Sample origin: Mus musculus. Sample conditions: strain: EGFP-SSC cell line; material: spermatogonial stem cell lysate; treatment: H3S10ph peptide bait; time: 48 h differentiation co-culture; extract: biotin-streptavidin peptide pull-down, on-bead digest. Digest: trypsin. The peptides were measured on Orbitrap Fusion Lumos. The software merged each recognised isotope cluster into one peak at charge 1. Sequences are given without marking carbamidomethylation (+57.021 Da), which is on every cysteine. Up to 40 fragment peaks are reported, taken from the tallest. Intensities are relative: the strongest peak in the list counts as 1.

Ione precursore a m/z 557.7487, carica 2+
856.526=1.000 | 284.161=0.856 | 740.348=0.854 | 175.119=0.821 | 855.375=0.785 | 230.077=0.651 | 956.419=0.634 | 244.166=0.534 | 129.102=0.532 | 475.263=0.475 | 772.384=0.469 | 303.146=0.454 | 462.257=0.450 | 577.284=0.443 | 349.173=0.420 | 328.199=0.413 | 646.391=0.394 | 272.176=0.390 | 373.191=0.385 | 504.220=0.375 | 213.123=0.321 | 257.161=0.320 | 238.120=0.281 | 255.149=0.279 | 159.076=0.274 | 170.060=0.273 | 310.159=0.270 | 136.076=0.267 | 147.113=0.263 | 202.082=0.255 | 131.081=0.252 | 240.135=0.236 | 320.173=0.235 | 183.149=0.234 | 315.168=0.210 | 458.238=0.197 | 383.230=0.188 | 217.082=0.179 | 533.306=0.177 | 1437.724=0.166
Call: ASTDYDLSDK, 99%
Modifications: none | Calculated mass: 1113.4826 Da | Precursor mass error: +0.2 ppm | Bond coverage: 7 of 9 | Measured neutral mass: 1113.483 Da | Stretches of unproven order: A1-S2, S8-D9
Peak annotations: 147.113 y1; 349.173 y3; 462.257 y4; 577.284 y5; 740.348 y6; 855.375 y7; 956.419 y8; 159.076 b2; 129.102 y1-H2O; 131.081 a2; 136.076 imm. Y